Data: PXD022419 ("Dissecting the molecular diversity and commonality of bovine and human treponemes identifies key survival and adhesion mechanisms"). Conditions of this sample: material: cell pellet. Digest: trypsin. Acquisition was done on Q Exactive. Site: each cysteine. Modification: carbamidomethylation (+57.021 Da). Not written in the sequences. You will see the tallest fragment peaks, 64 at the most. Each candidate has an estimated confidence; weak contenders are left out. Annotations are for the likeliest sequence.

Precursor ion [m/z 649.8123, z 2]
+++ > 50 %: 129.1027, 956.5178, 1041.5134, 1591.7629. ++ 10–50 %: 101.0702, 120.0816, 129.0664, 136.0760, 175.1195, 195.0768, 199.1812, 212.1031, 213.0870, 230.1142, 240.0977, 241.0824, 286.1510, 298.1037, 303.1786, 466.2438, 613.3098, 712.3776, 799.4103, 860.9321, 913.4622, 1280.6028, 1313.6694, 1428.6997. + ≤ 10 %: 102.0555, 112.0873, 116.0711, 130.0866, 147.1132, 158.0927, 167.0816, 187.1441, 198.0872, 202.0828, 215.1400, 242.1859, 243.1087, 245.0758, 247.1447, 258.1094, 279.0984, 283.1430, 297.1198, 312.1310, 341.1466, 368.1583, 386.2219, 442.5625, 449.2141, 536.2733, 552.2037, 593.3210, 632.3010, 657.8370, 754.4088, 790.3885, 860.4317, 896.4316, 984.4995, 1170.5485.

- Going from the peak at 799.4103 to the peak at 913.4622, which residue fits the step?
  They sit 114.0519 apart, and that matches asparagine (N) (residue mass 114.0429).

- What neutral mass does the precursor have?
  1297.610 Da = 2 × (m/z − 1.00728).

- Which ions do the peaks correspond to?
  1041.5134 (y9), 613.3098 (y4), 175.1195 (y1), 799.4103 (y6), 913.4622 (y7), 136.0760 (Y immonium), 298.1037 (b3-NH3), 241.0824 (b2-NH3), 712.3776 (y5), 120.0816 (F immonium), 240.0977 (b2-H2O), 466.2438 (y3), 101.0702 (a1), 230.1142 (a2), 303.1786 (y2), 286.1510 (y2-NH3), 129.0664 (GA internal), 896.4316 (y7-NH3), 297.1198 (b3-H2O), 449.2141 (y3-NH3), 112.0873 (R-NH3 immonium), 158.0927 (y1-NH3), 1170.5485 (y10), 102.0555 (E immonium), 247.1447 (VF internal), 202.0828 (NS internal), 243.1087 (GAN internal), 984.4995 (y8), 258.1094 (b2), 368.1583 (b4-H2O)

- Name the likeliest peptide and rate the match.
  1. QEGANSVFYQR [high, 99%]

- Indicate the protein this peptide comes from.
  Uncharacterized protein (FUT82_09705, A0AAE6IU15, Treponema phagedenis), residues 56 to 66 (other genes whose proteins hold it: 1).

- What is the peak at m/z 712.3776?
  At m/z 712.3776: y5, corresponding to the last 5 residues (VFYQR), charge 1+.

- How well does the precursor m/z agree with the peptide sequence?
  Calculated m/z: 649.8098; error: +3.8 ppm.

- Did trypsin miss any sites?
  The peptide contains none.